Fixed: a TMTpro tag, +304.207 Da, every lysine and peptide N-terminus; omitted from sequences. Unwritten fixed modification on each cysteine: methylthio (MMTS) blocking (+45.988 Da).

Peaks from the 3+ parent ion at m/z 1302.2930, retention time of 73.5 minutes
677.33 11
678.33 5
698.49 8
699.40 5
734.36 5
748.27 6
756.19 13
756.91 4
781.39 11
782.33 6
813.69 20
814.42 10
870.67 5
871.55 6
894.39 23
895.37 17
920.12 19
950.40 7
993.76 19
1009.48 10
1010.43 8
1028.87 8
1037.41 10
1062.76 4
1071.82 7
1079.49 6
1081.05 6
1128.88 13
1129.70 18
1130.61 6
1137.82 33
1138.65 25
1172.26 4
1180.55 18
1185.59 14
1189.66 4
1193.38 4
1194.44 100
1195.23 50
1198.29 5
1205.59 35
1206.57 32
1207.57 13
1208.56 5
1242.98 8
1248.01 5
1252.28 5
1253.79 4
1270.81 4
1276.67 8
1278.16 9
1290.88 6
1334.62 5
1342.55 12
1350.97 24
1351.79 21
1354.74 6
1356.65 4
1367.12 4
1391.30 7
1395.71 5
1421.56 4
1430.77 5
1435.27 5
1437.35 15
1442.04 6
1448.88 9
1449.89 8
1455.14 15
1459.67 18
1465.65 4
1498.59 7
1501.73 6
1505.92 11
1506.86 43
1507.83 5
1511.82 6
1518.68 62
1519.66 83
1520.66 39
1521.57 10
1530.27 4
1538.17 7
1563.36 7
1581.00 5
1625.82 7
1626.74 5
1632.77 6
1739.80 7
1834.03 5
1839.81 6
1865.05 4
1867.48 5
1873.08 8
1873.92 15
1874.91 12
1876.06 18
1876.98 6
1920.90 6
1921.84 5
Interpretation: NGEENKDDDNVFSSNLPSEPVDISTAMSER - high
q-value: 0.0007 | From protein: Protein SON (SON, P18583) | Taxon: Homo sapiens | Observed mass: 3903.857 Da | Stretches of unproven order: N1-E4, N5-D7, S14-N15, P20-V21, S24-R30
Assignments: y6-NH3 at 677.33; y6-NH3 isotope at 678.33; b7++ at 698.49; b4 at 734.36; b8++ at 756.19; y7 at 781.39; y7 isotope at 782.33; b9++ at 813.69; y8 at 894.39; y8 isotope at 895.37; b11++ at 920.12; b12++ at 993.76; y9 at 1009.48; b13++ at 1037.41; b15++ at 1137.82; b16++ at 1194.44; y22++ at 1198.29; y11 at 1205.59; y11 isotope at 1206.57; y12 at 1334.62; b19++ at 1350.97; b7 at 1395.71; y13 at 1421.56; b21++ at 1448.88; y14 at 1518.68; b9 at 1625.82; b9 isotope at 1626.74; b10 at 1739.80

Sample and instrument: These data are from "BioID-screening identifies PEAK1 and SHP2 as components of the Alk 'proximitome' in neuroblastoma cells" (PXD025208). Organism of origin: Homo sapiens. Recorded for this sample: strain: neuroblastoma cell line expressing inducible ALK-BirA*; material: cells; extract: streptavidin pull-down of biotinylated proteins. The sample was digested using trypsin. Recorded with CID fragmentation (instrument: Orbitrap Fusion Lumos). Fragment masses are of low resolution, good to about 0.5 m/z.